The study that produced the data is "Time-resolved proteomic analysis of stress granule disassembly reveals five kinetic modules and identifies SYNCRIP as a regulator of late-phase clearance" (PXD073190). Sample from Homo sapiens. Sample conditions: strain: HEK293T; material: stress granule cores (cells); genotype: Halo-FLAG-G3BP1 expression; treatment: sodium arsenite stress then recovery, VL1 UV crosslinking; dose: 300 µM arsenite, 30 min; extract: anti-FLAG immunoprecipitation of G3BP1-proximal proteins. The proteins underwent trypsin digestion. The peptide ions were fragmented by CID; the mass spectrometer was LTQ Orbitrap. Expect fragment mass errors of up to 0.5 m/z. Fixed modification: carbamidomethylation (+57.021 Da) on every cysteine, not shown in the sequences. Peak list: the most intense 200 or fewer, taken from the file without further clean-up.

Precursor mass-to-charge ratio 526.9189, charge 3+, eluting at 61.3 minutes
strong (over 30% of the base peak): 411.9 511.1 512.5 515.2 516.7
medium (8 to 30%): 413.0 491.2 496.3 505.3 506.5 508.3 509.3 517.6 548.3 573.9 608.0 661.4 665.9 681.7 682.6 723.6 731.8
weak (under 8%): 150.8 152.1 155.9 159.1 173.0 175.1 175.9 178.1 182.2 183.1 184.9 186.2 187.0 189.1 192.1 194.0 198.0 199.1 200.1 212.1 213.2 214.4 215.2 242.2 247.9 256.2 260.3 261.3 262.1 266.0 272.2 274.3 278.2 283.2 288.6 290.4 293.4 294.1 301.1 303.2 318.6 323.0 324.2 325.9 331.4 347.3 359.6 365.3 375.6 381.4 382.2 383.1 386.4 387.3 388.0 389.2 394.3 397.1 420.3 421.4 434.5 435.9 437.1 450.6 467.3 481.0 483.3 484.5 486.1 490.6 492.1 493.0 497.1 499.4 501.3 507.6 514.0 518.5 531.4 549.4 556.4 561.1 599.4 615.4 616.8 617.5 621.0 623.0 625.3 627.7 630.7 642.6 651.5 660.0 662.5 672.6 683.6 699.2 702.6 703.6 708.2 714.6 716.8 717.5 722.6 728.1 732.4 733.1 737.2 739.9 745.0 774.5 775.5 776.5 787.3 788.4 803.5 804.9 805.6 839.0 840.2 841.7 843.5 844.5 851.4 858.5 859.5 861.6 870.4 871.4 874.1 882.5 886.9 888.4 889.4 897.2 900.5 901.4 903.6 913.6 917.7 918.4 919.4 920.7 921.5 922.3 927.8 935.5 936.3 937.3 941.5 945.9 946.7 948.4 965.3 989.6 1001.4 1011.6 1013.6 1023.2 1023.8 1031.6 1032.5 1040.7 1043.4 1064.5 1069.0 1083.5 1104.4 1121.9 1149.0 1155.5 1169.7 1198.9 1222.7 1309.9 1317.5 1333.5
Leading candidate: unidentified
Observed mass: 1577.735 Da